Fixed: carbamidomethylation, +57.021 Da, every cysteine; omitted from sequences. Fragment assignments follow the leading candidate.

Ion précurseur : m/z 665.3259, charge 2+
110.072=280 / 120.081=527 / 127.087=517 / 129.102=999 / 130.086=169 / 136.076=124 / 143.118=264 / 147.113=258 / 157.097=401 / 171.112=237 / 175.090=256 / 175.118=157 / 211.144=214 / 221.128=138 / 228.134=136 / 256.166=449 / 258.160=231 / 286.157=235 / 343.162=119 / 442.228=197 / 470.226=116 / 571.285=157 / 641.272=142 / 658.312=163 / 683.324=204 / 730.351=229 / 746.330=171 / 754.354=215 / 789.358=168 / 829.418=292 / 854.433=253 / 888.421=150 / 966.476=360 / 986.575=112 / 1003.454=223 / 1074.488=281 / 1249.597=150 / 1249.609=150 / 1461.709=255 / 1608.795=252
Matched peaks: y6 at 571.29 | y7 at 658.31 | y8 at 789.36 | y9 at 888.42 | y10 at 1003.45 | y11 at 1074.49 | b2 at 157.10 | b3 at 256.17 | b5 at 442.23 | a2 at 129.10 | int(GVA) at 228.13 | int(GVAD) at 343.16 | immonium H at 110.07
Putative IDs:
1. VGVADVMSHISTGG [0.99]
Theoretical neutral mass: 1328.6395 Da; Mass error: -1.7 ppm; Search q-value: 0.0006; Source protein: Phosphoglycerate kinase (LOC100831948, I1HI25); Position in protein: 440-453

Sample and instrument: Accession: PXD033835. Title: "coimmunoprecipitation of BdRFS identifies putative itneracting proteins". Organism: Brachypodium distachyon. Conditions of this sample: material: leaf; health: healthy; extract: co-immunoprecipitation eluate, in-gel trypsin digest. The digesting enzyme was trypsin. Instrument | Q Exactive HF. Processing: isotope clusters collapsed and converted to charge 1; other peaks left as measured.